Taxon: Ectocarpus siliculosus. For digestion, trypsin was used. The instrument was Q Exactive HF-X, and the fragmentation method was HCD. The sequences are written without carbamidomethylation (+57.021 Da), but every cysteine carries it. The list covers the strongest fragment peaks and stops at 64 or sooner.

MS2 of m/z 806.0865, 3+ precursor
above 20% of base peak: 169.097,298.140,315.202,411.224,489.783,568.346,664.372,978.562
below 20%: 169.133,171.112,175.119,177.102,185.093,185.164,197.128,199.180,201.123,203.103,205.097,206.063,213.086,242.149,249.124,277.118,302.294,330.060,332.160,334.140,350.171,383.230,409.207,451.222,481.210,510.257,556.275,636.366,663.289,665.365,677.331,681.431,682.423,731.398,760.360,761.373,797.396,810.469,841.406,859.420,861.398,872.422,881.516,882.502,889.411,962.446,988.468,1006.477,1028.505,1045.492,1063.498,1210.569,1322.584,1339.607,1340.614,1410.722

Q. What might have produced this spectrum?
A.
- TTFTPDPVFGFEVPAELPGVPAK | 99%

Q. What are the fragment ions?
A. 169.097 = int. PA, 169.133 = int. PV-CO, 177.102 = int. FG-CO, 185.093 = b2-H2O+, 197.128 = int. PV, 201.123 = y2-NH3+, 203.103 = b2+, 205.097 = int. FG, 213.086 = int. PD, 249.124 = int. TF, 277.118 = int. FE, 298.140 = int. PAE, 315.202 = y3+, 332.160 = b3-H2O+, 334.140 = int. GFE, 350.171 = b3+, 409.207 = int. PDPV, 411.224 = int. PAEL, 451.222 = b4+, 481.210 = int. FGFE, 489.783 = y10++, 556.275 = int. PDPVF, 568.346 = y6+, 663.289 = b6+, 677.331 = int. PVFGFE, 681.431 = y7+, 760.360 = b7+, 810.469 = y8+, 841.406 = b8-H2O+, 859.420 = b8+, 881.516 = y9+, 978.562 = y10+, 988.468 = b9-H2O+, 1006.477 = b9+, 1045.492 = b10-H2O+, 1063.498 = b10+, 1210.569 = b11+, 1339.607 = b12+, 1340.614 = b12+ iso1

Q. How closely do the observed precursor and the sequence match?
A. Theoretical m/z = 806.0860, thus error = +0.6 ppm.

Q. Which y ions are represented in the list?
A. y3, y6, y7, y8, y9 and y10.